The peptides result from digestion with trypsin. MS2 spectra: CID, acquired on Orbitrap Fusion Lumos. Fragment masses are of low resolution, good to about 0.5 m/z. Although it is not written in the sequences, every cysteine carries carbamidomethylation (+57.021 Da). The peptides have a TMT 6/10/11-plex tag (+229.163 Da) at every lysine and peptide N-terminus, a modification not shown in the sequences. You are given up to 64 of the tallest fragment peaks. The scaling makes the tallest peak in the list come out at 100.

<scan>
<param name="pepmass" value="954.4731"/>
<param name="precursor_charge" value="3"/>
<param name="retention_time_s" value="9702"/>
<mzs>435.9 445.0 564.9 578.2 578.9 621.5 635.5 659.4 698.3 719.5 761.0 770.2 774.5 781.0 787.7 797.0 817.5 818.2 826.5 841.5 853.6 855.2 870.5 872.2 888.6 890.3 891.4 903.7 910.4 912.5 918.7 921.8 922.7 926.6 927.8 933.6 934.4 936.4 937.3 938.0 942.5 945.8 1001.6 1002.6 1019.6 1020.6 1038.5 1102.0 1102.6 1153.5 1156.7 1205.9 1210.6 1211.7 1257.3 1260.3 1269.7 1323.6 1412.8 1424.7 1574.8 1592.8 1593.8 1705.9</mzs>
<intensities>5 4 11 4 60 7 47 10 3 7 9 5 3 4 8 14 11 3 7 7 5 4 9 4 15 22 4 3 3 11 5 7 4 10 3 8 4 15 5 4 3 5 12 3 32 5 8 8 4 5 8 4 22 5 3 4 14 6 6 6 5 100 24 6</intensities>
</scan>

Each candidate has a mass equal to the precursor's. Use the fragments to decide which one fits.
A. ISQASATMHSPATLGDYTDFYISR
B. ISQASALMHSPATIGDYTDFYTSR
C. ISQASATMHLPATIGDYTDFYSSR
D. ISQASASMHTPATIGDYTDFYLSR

(C)
Matched b and y ions: 11 for A, 4 for B, 27 for C and 4 for D.

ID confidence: firm, 99%
Matched peaks:
659.4	y5
774.5	y6
1038.5	y8
1153.5	y9
1210.6	y10
1323.6	y11
1424.7	y12
1592.8	y14
797.0	y14++
1705.9	y15
853.6	y15++
1260.3	y23++
888.6	b7
1019.6	b8
1156.7	b9
578.9	b9++
1269.7	b10
635.5	b10++
719.5	b12++
826.5	b14++
855.2	b15++
912.5	b16++
1257.3	b21++
1574.8	y14-H2O
870.5	b7-H2O
1001.6	b8-H2O
761.0	b13-H2O++
817.5	b14-H2O++
1211.7	y10 13C
1593.8	y14 13C